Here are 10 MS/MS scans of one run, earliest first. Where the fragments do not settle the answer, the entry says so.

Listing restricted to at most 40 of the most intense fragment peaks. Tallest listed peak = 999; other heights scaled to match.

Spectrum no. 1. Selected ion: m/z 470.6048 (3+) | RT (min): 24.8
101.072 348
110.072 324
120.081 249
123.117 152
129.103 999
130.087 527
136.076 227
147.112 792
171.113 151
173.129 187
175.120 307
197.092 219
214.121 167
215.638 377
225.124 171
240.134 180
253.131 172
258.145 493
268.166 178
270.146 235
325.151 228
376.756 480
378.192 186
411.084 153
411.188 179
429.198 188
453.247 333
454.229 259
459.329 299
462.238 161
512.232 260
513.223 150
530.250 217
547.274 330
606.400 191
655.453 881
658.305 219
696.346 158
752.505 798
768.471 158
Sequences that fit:
1) [+42.0106]-KEETQPPVALKK 0.80
2) something unlisted 0.20
Fragment assignments:
129.103 y1-H2O
655.453 y6
752.505 y7
147.112 y1
130.087 y1-NH3
376.756 y7²⁺
101.072 immonium Q
459.329 y4
512.232 b4-H2O
658.305 b5
530.250 b4
606.400 internal-PPVALK
429.198 b3
411.188 b3-H2O
268.166 internal-PVA
171.113 b1
513.223 b4-NH3

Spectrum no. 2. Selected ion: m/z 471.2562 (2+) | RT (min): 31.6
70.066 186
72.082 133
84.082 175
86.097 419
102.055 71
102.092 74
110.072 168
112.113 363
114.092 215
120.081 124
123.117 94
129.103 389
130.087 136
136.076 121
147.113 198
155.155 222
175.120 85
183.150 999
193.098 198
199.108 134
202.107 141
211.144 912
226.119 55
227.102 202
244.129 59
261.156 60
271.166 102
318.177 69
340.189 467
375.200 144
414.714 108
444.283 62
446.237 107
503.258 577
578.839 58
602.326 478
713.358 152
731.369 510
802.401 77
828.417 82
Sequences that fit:
1) [+26.0157]-IAEVGAGGNK 0.85
2) something unlisted 0.15
Error: +0.1 ppm
Matched intensity: 73%
Residues whose order the peaks leave open: none
Fragment assignments:
183.150 a2
211.144 b2
503.258 y6
731.369 y8
602.326 y7
340.189 b3
86.097 immonium L/I
129.103 y1-H2O
112.113 a1
147.113 y1
84.082 immonium K-NH3
713.358 y8-H2O
375.200 y4
130.087 y1-NH3
72.082 immonium V
446.237 y5
802.401 y9
102.055 immonium E
318.177 y3
261.156 y2
244.129 y2-NH3

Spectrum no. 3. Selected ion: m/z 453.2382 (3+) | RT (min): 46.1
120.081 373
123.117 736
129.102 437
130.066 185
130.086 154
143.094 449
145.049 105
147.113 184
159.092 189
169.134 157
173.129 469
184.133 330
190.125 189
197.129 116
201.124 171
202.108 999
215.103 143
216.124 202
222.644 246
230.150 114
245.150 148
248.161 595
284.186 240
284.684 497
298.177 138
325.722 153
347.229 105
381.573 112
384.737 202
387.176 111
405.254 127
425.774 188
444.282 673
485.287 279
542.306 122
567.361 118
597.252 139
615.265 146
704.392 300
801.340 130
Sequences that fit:
1) [+42.0106]-AEDKEWIPVTK 0.85
2) something unlisted 0.15
Elemental formula: C62H96N14O20
Error: +0.2 ppm
Matched intensity: 32%
Residues whose order the peaks leave open: A1-E5
Fragment assignments:
444.282 y4
248.161 y2
129.102 y1-H2O
222.644 y4²⁺
159.092 immonium W
147.113 y1
130.086 y1-NH3
615.265 b5
215.103 a2
597.252 b5-H2O
298.177 internal-PVT
801.340 b6
230.150 y2-H2O
347.229 y3

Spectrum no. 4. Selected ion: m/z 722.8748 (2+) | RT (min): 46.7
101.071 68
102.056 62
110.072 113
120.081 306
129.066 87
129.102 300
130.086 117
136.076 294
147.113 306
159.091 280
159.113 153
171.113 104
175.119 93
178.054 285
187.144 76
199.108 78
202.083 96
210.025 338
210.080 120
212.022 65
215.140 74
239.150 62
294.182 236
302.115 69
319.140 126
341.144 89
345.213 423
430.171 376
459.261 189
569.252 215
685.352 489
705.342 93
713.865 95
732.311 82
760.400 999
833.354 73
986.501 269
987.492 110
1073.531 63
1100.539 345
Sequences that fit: not identified

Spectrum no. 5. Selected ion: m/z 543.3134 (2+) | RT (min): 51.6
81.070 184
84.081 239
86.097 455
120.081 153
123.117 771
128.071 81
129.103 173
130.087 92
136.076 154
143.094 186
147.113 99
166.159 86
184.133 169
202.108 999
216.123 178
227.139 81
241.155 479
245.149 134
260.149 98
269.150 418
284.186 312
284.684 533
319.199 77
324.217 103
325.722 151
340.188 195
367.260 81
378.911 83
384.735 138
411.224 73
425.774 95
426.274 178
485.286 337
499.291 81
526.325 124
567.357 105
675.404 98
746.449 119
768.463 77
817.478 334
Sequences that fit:
1) [+26.0157]-LEAAATALATK 0.85
2) something unlisted 0.15
Error: -0.5 ppm
Matched intensity: 33%
Residues whose order the peaks leave open: L1-E2, A5-L8, A9-T10
Fragment assignments:
241.155 a2
86.097 immonium L/I
269.150 b2
817.478 y9
84.081 immonium K-NH3
340.188 b3
129.103 y1-H2O
746.449 y8
147.113 y1
675.404 y7
130.087 y1-NH3
319.199 y3
411.224 b4

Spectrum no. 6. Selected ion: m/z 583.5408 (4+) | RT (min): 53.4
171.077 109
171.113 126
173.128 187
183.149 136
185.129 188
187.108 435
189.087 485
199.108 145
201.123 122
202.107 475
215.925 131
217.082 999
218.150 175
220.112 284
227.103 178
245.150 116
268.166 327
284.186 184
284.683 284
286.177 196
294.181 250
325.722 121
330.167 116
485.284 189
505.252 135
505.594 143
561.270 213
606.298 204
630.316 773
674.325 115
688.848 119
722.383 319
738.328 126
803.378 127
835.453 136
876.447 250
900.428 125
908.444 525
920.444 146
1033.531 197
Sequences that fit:
1) SVSELPIM[+15.9949]HQD[+57.0215]WLNGKEFK 0.20
2) SVSELPIM[+15.9949]H[+57.0215]QDWLNGKEFK 0.10
3) something unlisted 0.70
Same sequence; the site is what is uncertain.
Fragment assignments (first sequence):
908.444 y14²⁺
187.108 b2
722.383 y6
294.181 y2
876.447 y14-CH4SO²⁺
561.270 b10-NH3²⁺
803.378 y12²⁺
330.167 internal-SEL

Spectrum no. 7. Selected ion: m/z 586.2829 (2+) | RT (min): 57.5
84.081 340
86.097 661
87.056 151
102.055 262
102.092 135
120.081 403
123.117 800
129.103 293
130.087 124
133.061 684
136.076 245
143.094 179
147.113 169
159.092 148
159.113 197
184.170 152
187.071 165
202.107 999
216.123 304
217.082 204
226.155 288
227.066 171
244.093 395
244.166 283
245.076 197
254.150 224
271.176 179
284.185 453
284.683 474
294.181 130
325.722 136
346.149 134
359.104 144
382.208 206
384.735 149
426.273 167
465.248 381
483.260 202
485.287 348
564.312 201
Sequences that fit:
1) [+26.0157]-NLQTVNVDEN 0.40
2) something unlisted 0.60
Fragment assignments:
133.061 y1
86.097 immonium L/I
244.093 y2-H2O
465.248 b4-H2O
226.155 a2
102.055 immonium E
254.150 b2
382.208 b3
483.260 b4
564.312 b5-H2O
245.076 y2-NH3
87.056 immonium N

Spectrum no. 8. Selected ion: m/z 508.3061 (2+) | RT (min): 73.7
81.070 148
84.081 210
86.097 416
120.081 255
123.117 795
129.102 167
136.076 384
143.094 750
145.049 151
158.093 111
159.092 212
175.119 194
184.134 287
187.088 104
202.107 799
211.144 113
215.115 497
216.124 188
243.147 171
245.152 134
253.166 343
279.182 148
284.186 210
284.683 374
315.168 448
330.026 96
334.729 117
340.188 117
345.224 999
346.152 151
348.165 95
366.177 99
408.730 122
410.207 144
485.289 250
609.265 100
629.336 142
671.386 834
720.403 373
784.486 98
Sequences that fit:
1) [+26.0157]-IRIFDLGR 0.85
2) something unlisted 0.15
Error: +0.2 ppm
Matched intensity: 34%
Residues whose order the peaks leave open: I1-R2, I3-D5, L6-G7
Fragment assignments:
345.224 y3
671.386 b5
215.115 y2-NH3
86.097 immonium L/I
720.403 y6
120.081 immonium F
175.119 y1
279.182 b2-NH3
158.093 y1-NH3

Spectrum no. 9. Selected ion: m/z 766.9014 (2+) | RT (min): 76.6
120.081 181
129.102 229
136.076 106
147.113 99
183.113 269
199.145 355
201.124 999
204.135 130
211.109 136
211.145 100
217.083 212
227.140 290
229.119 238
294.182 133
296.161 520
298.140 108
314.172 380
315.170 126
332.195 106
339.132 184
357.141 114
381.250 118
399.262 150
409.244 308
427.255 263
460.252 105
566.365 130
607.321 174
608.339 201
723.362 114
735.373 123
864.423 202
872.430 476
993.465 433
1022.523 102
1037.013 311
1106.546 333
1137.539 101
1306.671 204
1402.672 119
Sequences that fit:
1) [+26.0157]-ISSLLEEQFQQGK 0.85
2) something unlisted 0.15
Error: +0.0 ppm
Matched intensity: 67%
Residues whose order the peaks leave open: I1-S2
Fragment assignments:
201.124 internal-SL
296.161 b3-H2O
993.465 y8
314.172 b3
199.145 a2
1106.546 y9
409.244 b4-H2O
227.140 b2
183.113 internal-SL-H2O
427.255 b4
129.102 y1-H2O
1306.671 y11
864.423 y7
120.081 immonium F
607.321 y5
399.262 a4
204.135 y2
315.170 y3-NH3
735.373 y6
332.195 y3
460.252 y4
147.113 y1

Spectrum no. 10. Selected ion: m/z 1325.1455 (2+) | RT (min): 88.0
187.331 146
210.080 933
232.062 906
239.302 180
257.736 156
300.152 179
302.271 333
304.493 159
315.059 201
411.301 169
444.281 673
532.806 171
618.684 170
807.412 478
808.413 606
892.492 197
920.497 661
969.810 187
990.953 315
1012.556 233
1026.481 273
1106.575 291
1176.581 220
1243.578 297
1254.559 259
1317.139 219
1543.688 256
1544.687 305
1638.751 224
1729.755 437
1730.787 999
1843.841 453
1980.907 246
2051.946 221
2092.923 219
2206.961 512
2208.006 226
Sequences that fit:
1) GLEWLAHIWWNDDKYYN[+0.9840]PSLK 0.50
2) GLEWLAHIWWN[+0.9840]DDKYYNPSLK 0.20
3) something unlisted 0.30
Same sequence; the site is what is uncertain.
Fragment assignments (first sequence):
444.281 y4
920.497 b8
807.412 b7
1729.755 y13
1544.687 y12+i
1243.578 y10
1106.575 b9
1543.688 y12
300.152 b3

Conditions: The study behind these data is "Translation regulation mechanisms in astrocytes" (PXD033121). Source organism: Mus musculus. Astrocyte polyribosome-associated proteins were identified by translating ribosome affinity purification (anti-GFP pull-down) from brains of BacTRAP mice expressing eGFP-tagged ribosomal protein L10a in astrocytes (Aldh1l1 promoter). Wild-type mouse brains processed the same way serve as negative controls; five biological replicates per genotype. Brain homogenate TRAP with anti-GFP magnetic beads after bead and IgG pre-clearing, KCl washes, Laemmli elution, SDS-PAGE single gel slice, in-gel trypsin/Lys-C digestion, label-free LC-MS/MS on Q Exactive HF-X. For digestion, trypsin was used. Fragmented using HCD.